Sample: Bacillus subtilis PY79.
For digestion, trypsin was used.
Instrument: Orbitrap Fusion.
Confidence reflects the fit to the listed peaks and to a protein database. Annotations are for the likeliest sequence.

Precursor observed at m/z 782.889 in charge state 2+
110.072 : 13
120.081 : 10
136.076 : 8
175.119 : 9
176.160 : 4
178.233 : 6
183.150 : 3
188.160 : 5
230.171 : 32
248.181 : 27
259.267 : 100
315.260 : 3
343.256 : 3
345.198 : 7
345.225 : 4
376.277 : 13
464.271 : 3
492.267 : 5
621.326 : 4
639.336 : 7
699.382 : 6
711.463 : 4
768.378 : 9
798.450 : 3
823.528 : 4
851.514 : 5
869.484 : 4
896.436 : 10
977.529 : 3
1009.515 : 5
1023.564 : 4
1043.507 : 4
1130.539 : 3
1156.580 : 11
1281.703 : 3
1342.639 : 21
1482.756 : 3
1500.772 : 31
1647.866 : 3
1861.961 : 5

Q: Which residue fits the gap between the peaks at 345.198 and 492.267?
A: Spacing 147.069 -> phenylalanine (F), residue mass 147.068.

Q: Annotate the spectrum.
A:
120.081: Imm-F
175.119: y1
230.171: whole tag
345.198: b1
464.271: a2
492.267: b2
621.326: b3-H2O
639.336: b3
768.378: b4
896.436: b5
1009.515: y8-CH4SO
1043.507: b6
1130.539: b7
1156.580: y9-CH4SO

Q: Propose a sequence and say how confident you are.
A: [+229.1629]-DFFEQFSM[+15.9949]IR - 99%

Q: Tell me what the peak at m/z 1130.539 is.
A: m/z 1130.539 is assigned as b7, that is, the first 7 residues (DFFEQFS), charge 1+.

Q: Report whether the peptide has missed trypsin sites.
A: It has none.

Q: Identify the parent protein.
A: Probable N-acetyltransferase YjcK (yjcK, O31633), residues 29 to 38.